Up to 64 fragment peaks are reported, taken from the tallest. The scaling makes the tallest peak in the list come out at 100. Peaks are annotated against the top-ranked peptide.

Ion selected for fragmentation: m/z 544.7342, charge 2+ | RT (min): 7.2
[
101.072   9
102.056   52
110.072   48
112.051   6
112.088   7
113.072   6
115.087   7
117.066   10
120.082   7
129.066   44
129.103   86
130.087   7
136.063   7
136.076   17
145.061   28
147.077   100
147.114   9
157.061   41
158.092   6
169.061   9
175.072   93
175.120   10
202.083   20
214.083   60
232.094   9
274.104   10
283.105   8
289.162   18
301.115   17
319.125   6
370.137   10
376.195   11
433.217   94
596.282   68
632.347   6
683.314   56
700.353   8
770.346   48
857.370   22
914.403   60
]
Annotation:
175.120 → y1 +R
289.162 → y3 +GG
376.195 → y4 +S
433.217 → y5 +G
596.282 → y6 +Y
683.314 → y7 +S
770.346 → y8 +S
857.370 → y9 +S
914.403 → y10 +G
175.072 → b2 +SS
232.094 → b3 +G
319.125 → b4 +S
158.092 → y1-NH3
157.061 → b2-H2O
214.083 → b3-H2O
301.115 → b4-H2O
147.077 → a2
117.066 → internal SG-CO
145.061 → internal SG
202.083 → internal GSG
112.088 → Imm-R-NH3
136.076 → Imm-Y
Assignment: SSGSSSYGSGGR (confidence 99%)
Modified residues: none
Chemical formula: C41H65N15O20
Calculated monoisotopic mass: 1087.4530 Da
Error: +0.8 ppm
Matched intensity: 70%
Bond coverage: 9 of 11
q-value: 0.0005
Taxon: Homo sapiens
Residues whose order the peaks leave open: none

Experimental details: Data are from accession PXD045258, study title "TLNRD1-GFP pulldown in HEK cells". The sample under study is from Homo sapiens. Cleavage enzyme: trypsin. Instrument used: Orbitrap Fusion Lumos. Fragmentation used: HCD.